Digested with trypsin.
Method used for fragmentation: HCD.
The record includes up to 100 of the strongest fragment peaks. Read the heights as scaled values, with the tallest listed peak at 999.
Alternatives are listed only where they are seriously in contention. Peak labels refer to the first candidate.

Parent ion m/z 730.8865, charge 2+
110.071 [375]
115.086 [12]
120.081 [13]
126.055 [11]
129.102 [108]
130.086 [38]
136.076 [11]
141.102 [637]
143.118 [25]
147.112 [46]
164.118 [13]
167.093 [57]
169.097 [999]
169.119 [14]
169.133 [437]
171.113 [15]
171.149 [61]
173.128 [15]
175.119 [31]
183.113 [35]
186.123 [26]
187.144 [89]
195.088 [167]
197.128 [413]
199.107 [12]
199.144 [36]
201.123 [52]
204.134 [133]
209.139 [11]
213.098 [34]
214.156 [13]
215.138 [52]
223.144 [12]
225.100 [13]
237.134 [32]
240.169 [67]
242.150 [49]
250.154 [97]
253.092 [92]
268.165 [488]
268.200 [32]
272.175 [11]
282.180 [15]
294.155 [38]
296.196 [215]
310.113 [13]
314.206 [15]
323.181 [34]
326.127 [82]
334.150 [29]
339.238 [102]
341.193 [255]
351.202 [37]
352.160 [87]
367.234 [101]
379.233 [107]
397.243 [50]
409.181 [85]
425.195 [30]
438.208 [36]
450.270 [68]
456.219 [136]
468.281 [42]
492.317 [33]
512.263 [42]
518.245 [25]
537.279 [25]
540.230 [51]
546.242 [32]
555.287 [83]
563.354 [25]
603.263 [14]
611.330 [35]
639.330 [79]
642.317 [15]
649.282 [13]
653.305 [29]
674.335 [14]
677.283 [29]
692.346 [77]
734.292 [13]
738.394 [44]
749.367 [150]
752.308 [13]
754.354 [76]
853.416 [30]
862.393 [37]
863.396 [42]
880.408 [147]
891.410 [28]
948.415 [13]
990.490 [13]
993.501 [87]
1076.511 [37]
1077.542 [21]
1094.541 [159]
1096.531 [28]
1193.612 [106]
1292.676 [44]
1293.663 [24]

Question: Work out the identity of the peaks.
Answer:
y1 147.112
y2 204.134
y3 341.193
y4 456.219
y5 555.287
y6 692.346
y7 749.367
y8 880.408
y9 993.501
y10 1094.541
y11 1193.612
y12 1292.676
b2 169.097
b3 268.165
b4 367.234
b5 468.281
y1-H2O 129.102
y1-NH3 130.086
y2-H2O 186.123
y3-H2O 323.181
y4-H2O 438.208
y5-H2O 537.279
y6-H2O 674.335
y8-H2O 862.393
b3-H2O 250.154
b5-H2O 450.270
b6-H2O 563.354
a2 141.102
a3 240.169
a4 339.238
int. GH-CO 167.093
int. PV-CO 169.133
int. VV-CO 171.149
int. VT-CO 173.128
int. VT-H2O 183.113
int. TI-CO 187.144
int. GH 195.088
int. PV 197.128
int. VV 199.144
int. VT 201.123
int. HV-CO 209.139
int. TI 215.138
int. DH-CO 225.100
int. HV 237.134
int. DH 253.092
int. GHV 294.155
int. PVV 296.196
int. DHG 310.113
int. VTI 314.206
int. MGH 326.127
int. HVD 352.160
int. PVVT 397.243
int. GHVD 409.181
int. MGHV 425.195
imm H 110.071

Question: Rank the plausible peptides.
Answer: APVVTIMGHVDHGK (near certain)

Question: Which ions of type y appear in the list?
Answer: y1, y2, y3, y4, y5, y6, y7, y8, y9, y10, y11 and y12.